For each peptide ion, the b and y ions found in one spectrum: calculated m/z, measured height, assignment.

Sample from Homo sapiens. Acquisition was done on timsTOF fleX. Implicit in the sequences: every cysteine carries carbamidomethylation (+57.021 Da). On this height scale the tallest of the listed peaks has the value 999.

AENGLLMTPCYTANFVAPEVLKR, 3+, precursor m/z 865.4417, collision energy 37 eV
(830.408,999) [b8] (1055.545,666) [y18^2] (933.483,630) [y16^2]
(1197.619,623) [y21^2] (741.462,569) [y6] (999.003,527) [y17^2]
(882.959,448) [y15^2] (1112.087,351) [y19^2] (812.499,327) [y7]
(729.360,139) [b7]

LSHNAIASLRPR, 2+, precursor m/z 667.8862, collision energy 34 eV
(812.510,999) [y7] (452.225,865) [b4] (883.547,719) [y8]
(997.590,719) [y9] (636.346,658) [b6] (428.273,183) [y3]

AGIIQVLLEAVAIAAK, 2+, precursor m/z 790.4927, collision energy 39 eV
(289.187,999) [y3] (695.445,850) [b7] (355.234,710) [b4]
(242.150,675) [b3] (582.361,666) [b6] (772.456,596) [y8]
(402.271,570) [y4] (937.572,535) [b9] (483.293,456) [b5]
(473.308,438) [y5] (572.377,386) [y6] (1008.609,368) [b10]
(885.540,359) [y9] (808.529,280) [b8] (1225.751,210) [y12]
(998.624,96) [y10] (1097.693,88) [y11]

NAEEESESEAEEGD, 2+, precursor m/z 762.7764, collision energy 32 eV
(315.130,999) [b3] (449.151,801) [y4] (789.290,706) [b7]
(520.189,698) [y5] (1076.401,698) [b10] (736.263,690) [y7]
(444.173,674) [b4] (573.215,674) [b5] (865.306,563) [y8]
(1334.487,484) [b12] (1210.423,468) [y11] (1205.444,428) [b11]
(952.338,404) [y9] (660.247,380) [b6] (1339.466,380) [y12]
(320.109,365) [y3] (876.322,357) [b8] (1081.380,349) [y10]
(1005.364,317) [b9] (649.231,222) [y6]

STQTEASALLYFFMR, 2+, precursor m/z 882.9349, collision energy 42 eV
(317.146,999) [b3] (1060.565,719) [y8] (1002.510,636) [b10]
(1147.597,554) [y9] (989.528,541) [y7] (705.305,496) [b7]
(876.444,471) [y6] (306.159,465) [y2] (600.296,458) [y4]
(618.273,433) [b6] (776.342,426) [b8] (418.193,395) [b4]
(763.360,350) [y5] (547.236,337) [b5] (889.426,337) [b9]
(1218.634,293) [y10] (1347.677,210) [y11] (1590.751,172) [b14]
(1165.573,70) [b11]

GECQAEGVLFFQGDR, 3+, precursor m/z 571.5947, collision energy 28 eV
(622.294,999) [y5] (769.363,899) [y6] (732.262,666) [b7]
(831.330,568) [b8] (475.226,435) [y4] (882.447,423) [y7]
(619.812,318) [y11^2] (546.198,306) [b5] (347.167,268) [y3]
(441.727,243) [y7^2] (311.651,239) [y5^2] (491.261,183) [y8^2]
(385.185,181) [y6^2] (1091.483,181) [b10] (675.240,148) [b6]
(1167.579,146) [y10] (290.146,135) [y2] (1038.537,123) [y9]
(763.856,108) [y13^2] (347.102,104) [b3] (475.161,92) [b4]
(1238.616,89) [y11] (981.515,77) [y8] (944.414,58) [b9]
(584.293,25) [y10^2]

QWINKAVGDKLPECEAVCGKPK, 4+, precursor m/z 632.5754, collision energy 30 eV
(589.313,999) [y5] (688.381,646) [y6] (893.945,623) [y16^2]
(524.749,566) [y9^2] (637.797,450) [y11^2] (627.354,436) [b11^2]
(929.464,386) [y17^2] (694.339,360) [y12^2] (380.213,353) [y7^2]
(429.282,350) [y4] (295.160,336) [y5^2] (570.812,336) [b10^2]
(759.418,310) [y7] (884.938,306) [b15^2] (428.229,300) [b3]
(315.145,280) [b2] (741.404,273) [b6] (820.417,273) [b14^2]
(844.411,270) [y15^2] (920.457,233) [b16^2] (815.900,230) [y14^2]
(897.494,223) [b8] (1048.491,216) [y9] (740.401,210) [b13^2]
(888.461,210) [y8] (1012.521,210) [b9] (670.367,196) [b5]
(969.991,193) [b17^2] (542.272,180) [b4] (840.473,176) [b7]
(758.387,163) [y13^2] (1274.587,110) [y11] (1177.534,80) [y10]
(1387.671,43) [y12]

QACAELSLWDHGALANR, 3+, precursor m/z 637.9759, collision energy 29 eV
(620.315,999) [y11^2] (776.897,954) [y14^2] (676.857,944) [y12^2]
(601.342,872) [y6] (473.283,863) [y4] (520.257,863) [y9^2]
(720.322,826) [b13^2] (853.427,699) [y8] (856.912,672) [y15^2]
(576.799,654) [y10^2] (892.431,627) [y16^2] (741.378,490) [y13^2]

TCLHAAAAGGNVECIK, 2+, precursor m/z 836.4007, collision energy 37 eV
(583.266,999) [b5] (876.424,792) [y8] (947.461,592) [y9]
(853.398,584) [b9] (654.303,330) [b6] (725.340,238) [b7]
(1089.536,192) [y11] (1024.463,177) [b11]

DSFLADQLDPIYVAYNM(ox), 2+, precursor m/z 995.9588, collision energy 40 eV
(649.283,999) [b6] (777.341,889) [b7] (534.256,796) [b5]
(443.159,779) [y3] (1214.576,652) [y10] (350.135,618) [b3]
(463.219,576) [b4] (280.096,525) [y2] (986.465,466) [y8]
(514.197,406) [y4] (1477.721,347) [b13] (890.425,330) [b8]
(776.328,220) [y6] (1005.452,220) [b9] (1102.505,203) [b10]
(1215.589,186) [b11] (1101.492,102) [y9]

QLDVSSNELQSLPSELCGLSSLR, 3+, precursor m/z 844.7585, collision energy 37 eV
(609.811,999) [y11^2] (1201.570,492) [b11] (561.285,418) [y10^2]
(1121.562,398) [y10] (1218.615,363) [y11] (709.869,323) [y13^2]
(986.479,308) [b9] (792.403,249) [y7] (632.373,174) [y6]
(873.395,174) [b8] (375.235,134) [y3] (1114.537,109) [b10]

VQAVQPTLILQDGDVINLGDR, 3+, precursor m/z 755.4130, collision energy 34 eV
(601.294,999) [y11^2] (574.294,940) [y5] (869.970,936) [y16^2]
(1201.581,747) [y11] (687.378,711) [y6] (934.000,554) [y17^2]
(714.378,526) [y13^2] (299.171,504) [b3] (526.298,490) [b5]
(950.567,437) [b9] (347.167,432) [y3] (837.483,432) [b8]
(479.751,410) [y9^2] (901.474,391) [y8] (983.534,382) [y18^2]
(657.836,373) [y12^2] (786.447,369) [y7] (1314.665,369) [y12]
(1191.710,347) [b11] (724.399,338) [b7] (460.251,297) [y4]
(1073.522,297) [y10] (398.240,292) [b4] (958.495,198) [y9]
(1478.785,158) [b14] (1427.749,135) [y13] (1063.651,130) [b10]
(1019.052,59) [y19^2] (1577.853,45) [b15]

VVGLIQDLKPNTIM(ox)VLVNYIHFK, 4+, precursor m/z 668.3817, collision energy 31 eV
(640.347,999) [y10^2] (1031.064,574) [y17^2] (460.753,488) [y7^2]
(1236.688,457) [y21^2] (1033.583,443) [y8] (294.181,426) [y2]
(852.961,403) [y14^2] (917.008,363) [y15^2] (966.598,363) [b9]
(821.430,358) [y6] (431.240,350) [y3] (544.324,336) [y4]
(517.295,322) [y8^2] (725.419,314) [b7] (696.417,305) [b13^2]
(256.166,291) [b3] (199.144,287) [b2] (707.388,287) [y5]
(769.934,273) [b14^2] (1095.093,264) [y18^2] (369.250,251) [b4]
(838.503,237) [b8] (819.468,211) [b15^2] (920.499,211) [y7]
(610.392,202) [b6] (973.550,179) [y16^2] (1151.635,179) [y19^2]
(1279.687,148) [y10] (1278.742,125) [b12] (1132.651,94) [y9]
(1391.826,58) [b13]